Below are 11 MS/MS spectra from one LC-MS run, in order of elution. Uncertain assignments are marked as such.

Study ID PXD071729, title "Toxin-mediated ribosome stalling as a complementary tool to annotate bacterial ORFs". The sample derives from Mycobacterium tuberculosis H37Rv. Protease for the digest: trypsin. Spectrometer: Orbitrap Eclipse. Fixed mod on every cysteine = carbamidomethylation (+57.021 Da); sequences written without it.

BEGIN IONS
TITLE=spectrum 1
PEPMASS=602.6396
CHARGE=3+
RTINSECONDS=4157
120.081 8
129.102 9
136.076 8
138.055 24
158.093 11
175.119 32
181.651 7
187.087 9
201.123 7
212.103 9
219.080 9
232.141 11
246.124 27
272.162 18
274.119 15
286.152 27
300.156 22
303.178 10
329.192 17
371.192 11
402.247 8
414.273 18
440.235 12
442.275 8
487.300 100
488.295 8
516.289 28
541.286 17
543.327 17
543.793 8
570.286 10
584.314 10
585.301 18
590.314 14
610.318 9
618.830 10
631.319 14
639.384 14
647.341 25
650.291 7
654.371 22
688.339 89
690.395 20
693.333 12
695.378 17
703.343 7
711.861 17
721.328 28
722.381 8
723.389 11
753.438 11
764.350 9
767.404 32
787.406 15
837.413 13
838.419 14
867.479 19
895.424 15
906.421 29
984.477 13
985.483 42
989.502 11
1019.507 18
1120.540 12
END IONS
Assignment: AALEKDYDLVGN(+0.98)NLGGR (highly likely, 95%)
Precursor error: +0.8 ppm | Backbone bonds with an ion: 8 of 16 | Order not shown by the fragments: A1-D8, L14-G15
Peak annotations: y1 at 175.119 | y2 at 232.141 | y4 at 402.247 | y5 at 516.289 | y6 at 631.319 | y7 at 688.339 | y8 at 787.406 | b8 at 906.421 | b9 at 1019.507 | y1-NH3 at 158.093 | b6-H2O at 610.318 | immonium Y at 136.076

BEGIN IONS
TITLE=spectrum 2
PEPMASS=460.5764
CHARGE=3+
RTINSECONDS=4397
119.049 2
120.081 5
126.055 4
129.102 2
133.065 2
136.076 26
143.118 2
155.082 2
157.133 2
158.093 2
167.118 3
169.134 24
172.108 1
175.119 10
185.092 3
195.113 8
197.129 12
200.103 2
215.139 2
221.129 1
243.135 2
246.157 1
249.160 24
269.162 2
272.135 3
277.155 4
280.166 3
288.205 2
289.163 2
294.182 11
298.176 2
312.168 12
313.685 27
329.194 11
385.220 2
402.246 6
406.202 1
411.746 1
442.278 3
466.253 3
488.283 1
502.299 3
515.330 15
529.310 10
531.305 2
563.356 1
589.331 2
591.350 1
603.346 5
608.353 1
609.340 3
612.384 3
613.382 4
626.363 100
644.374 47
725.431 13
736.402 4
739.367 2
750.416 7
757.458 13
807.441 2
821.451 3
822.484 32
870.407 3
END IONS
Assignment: AGAIPVMCLPGHR picked at isotope +1 (about even, 50%) or another sequence or form (about even, 50%)
Peak annotations: y1 at 175.119 | y4 at 466.253 | y6 at 739.367 | y7 at 870.407 | b3 at 200.103 | y1-NH3 at 158.093 | a3 at 172.108

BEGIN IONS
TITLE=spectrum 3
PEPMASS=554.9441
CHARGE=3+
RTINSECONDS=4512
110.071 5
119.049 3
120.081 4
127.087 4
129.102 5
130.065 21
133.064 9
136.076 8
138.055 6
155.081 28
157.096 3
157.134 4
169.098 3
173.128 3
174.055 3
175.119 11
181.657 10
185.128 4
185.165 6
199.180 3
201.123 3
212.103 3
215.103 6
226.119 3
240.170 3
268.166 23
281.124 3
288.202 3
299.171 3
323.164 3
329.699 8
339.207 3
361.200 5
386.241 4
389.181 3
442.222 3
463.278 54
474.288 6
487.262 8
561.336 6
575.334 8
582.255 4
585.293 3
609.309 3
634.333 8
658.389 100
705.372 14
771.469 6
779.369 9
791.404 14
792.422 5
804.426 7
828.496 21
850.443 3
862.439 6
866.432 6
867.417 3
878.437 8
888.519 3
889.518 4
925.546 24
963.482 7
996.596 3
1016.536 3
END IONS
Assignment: VDSPGGSVTASETIWR picked at isotope +1 (highly likely, 90%)
Backbone bonds with an ion: 8 of 15 | Order not shown by the fragments: V1-D2, S3-V8, S11-E12
Peak annotations: y1 at 175.119 | y2 at 361.200 | y3 at 474.288 | y4 at 575.334 | y6 at 791.404 | y7 at 862.439 | y8 at 963.482 | b2 at 215.103 | b7-H2O at 582.255

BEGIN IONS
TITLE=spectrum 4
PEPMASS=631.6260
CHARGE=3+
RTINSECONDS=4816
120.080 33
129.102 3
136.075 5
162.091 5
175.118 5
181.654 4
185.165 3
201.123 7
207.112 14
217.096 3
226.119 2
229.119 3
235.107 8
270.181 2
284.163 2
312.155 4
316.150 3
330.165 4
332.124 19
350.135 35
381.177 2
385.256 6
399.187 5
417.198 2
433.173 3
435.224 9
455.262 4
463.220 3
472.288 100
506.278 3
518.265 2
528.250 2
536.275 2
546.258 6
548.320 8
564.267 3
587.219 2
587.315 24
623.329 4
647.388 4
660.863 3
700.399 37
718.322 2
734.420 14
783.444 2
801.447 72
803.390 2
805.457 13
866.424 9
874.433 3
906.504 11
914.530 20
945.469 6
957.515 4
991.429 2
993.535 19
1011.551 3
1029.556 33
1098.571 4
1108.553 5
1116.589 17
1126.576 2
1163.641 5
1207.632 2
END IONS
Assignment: LGEM(+15.99)VQVESWSHEW(+3.99)R (less likely, 35%) or another sequence or form (more likely than not, 65%)
Peak annotations: y1 at 175.118 | y4^2 at 316.150 | y5 at 718.322 | y7 at 991.429 | b5 at 546.258 | b5-H2O at 528.250 | a5 at 518.265

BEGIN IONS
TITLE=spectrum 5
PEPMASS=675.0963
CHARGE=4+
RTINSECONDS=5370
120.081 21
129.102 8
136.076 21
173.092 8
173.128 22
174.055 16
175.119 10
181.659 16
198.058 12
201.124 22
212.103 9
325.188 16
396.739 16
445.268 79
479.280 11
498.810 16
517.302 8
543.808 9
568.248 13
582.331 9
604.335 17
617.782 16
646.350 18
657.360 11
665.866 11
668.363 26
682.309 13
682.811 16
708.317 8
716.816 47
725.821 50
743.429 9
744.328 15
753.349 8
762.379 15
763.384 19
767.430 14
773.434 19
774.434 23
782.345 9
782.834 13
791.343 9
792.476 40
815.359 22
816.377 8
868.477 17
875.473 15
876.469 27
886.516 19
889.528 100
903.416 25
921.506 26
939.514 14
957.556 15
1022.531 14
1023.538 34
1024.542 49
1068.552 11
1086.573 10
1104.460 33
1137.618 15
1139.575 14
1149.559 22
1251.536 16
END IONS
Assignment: M(+15.99)MGTTDRPTQVESMILPPIAHQVK picked at isotope +1 (about even, 50%) or MM(+15.99)GTTDRPTQVESMILPPIAHQVK picked at isotope +1 (about even, 40%)
Peak annotations for the leading candidate: y5 at 582.331 | y7 at 792.476 | y7^2 at 396.739 | y8 at 889.528 | y8^2 at 445.268 | b10^2 at 568.248 | b11^2 at 617.782 | b12^2 at 682.309 | b13^2 at 725.821 | b14^2 at 791.343 | y1-H2O at 129.102 | b13-H2O^2 at 716.816 | b14-H2O^2 at 782.345 | b14-NH3^2 at 782.834 | b12^2 M+1 at 682.811

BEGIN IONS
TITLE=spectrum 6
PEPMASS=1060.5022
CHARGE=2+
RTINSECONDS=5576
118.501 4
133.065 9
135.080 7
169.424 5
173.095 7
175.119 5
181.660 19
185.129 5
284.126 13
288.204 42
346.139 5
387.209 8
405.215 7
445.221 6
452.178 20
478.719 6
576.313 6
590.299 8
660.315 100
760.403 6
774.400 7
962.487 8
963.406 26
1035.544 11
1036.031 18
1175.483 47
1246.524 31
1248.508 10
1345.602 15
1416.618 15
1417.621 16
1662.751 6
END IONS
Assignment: LAGQSFVAVAPDGMDPCDLR picked at isotope +1 (almost certain, 99%)
Backbone bonds with an ion: 10 of 19 | Order not shown by the fragments: L1-A2, G3-S5, F6-V7, P11-D12, G13-D15, P16-D18
Peak annotations: y1 at 175.119 | y2 at 288.204 | y5 at 660.315 | y8 at 963.406 | y10 at 1175.483 | y11 at 1246.524 | y12 at 1345.602 | y13 at 1416.618 | y15 at 1662.751 | b2 at 185.129 | internal APD at 284.126 | internal SFVA at 405.215 | y13 M+1 at 1417.621

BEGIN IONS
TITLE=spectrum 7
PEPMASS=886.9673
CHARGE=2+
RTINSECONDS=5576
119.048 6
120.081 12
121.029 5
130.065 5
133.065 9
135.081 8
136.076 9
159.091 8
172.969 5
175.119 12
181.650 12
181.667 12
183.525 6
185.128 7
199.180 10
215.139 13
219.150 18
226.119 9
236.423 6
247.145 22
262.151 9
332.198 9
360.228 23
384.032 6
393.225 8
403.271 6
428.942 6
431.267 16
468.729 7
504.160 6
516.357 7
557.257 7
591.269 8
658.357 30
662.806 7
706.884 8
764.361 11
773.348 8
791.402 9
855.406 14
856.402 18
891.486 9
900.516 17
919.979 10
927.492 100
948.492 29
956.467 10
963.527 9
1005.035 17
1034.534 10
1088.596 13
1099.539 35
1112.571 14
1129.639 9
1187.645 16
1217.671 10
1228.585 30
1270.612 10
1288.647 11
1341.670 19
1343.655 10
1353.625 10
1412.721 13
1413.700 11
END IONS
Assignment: FVIALEGDPATPEGISR picked at isotope +1 (almost certain, 99%)
Backbone bonds with an ion: 9 of 16 | Order not shown by the fragments: F1-V2, G7-D8, P9-T11, P12-I15
Peak annotations: y1 at 175.119 | y2 at 262.151 | y6 at 658.357 | y9 at 927.492 | y11 at 1099.539 | y12 at 1228.585 | y13 at 1341.670 | b2 at 247.145 | b3 at 360.228 | b4 at 431.267 | a2 at 219.150 | a4 at 403.271 | internal IA at 185.128 | immonium F at 120.081

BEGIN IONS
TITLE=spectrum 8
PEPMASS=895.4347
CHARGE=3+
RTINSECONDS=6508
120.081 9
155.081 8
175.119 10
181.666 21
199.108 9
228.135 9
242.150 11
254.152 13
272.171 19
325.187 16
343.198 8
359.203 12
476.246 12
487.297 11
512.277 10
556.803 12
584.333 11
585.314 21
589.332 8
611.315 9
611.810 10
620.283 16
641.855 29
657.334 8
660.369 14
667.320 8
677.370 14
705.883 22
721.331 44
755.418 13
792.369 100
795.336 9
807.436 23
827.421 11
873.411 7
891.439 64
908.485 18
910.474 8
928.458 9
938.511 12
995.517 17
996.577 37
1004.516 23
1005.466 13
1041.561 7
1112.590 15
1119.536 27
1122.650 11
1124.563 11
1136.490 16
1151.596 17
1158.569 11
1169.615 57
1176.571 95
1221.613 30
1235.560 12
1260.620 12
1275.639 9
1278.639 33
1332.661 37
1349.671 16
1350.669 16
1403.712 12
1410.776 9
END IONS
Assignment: AGGFGLVGACDMVVAGPESTFALTEAR picked at isotope +1 (almost certain, 99%)
Backbone bonds with an ion: 13 of 26 | Order not shown by the fragments: A1-M12, T24-A26
Peak annotations: y1 at 175.119 | y4 at 476.246 | y5 at 589.332 | y6 at 660.369 | y7 at 807.436 | y8 at 908.485 | y9 at 995.517 | y10 at 1124.563 | y11 at 1221.613 | y11^2 at 611.315 | y12 at 1278.639 | y13 at 1349.671 | b12 at 1136.490 | b13 at 1235.560 | y12-H2O at 1260.620 | internal VGA at 228.135 | internal VAGP at 325.187 | immonium F at 120.081 | y13 M+1 at 1350.669

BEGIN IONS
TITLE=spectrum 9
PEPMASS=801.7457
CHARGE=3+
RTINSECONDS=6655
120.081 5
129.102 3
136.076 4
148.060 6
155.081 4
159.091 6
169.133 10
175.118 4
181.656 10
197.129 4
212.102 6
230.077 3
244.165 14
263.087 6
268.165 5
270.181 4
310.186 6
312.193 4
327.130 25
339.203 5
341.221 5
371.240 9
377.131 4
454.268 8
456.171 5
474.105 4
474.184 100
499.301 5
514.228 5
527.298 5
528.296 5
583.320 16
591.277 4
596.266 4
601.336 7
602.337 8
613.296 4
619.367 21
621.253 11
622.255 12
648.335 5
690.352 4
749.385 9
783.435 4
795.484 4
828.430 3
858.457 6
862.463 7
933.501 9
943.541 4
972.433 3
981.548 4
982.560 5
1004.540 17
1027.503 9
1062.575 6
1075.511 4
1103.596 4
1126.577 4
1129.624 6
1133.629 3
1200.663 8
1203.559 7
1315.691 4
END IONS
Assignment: GVDNQVGYGVVDPVAALTW(+3.99)DVPK (highly likely, 85%) or another sequence or form (less likely, 15%)
Precursor error: +1.4 ppm | Backbone bonds with an ion: 11 of 22 | Order not shown by the fragments: G1-Q5, G7-V11, W19-V21, P22-K23
Peak annotations: y2 at 244.165 | y5 at 648.335 | y6 at 749.385 | y7 at 862.463 | y8 at 933.501 | y9 at 1004.540 | y10 at 1103.596 | y11 at 1200.663 | y12 at 1315.691 | b5 at 514.228 | b6 at 613.296 | b12 at 1203.559 | y16-H2O^2 at 858.457 | b6-NH3 at 596.266 | b10-NH3 at 972.433 | a2 at 129.102 | internal PVA at 268.165 | internal PVAA at 339.203 | immonium Y at 136.076 | immonium W at 159.091

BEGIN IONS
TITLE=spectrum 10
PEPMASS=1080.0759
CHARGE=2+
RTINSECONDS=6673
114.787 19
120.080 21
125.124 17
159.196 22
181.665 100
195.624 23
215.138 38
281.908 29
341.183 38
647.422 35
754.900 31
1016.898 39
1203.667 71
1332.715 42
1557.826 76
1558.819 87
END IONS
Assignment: LESGLTPQEAQIEDLVFLR picked at isotope +1 (about even, 60%) or another sequence or form (about even, 40%)
Peak annotations: y5 at 647.422 | y10 at 1203.667 | y11 at 1332.715 | y13 at 1557.826 | a2 at 215.138 | immonium F at 120.080 | y13 M+1 at 1558.819

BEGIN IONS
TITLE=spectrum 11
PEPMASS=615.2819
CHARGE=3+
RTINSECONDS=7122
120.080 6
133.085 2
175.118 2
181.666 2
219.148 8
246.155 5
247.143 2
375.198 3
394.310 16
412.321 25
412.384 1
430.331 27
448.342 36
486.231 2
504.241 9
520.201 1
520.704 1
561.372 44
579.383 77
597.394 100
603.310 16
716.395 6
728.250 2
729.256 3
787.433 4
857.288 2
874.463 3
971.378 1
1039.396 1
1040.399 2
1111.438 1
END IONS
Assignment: VFEALDELSAIVEEAR with an iron(III) ion in place of three protons (+52.911 Da); the site is not settled (highly likely, 90%)
Peak annotations: y1 at 175.118 | y2 at 246.155 | y3 at 375.198 | y4 at 504.241 | y5 at 603.310 | y6 at 716.395 | y7 at 787.433 | y8 at 874.463 | b2 at 247.143 | b6 at 728.250 | b7 at 857.288 | y4-H2O at 486.231 | b9-H2O at 1039.396 | a2 at 219.148 | immonium F at 120.080 | b9-H2O M+1 at 1040.399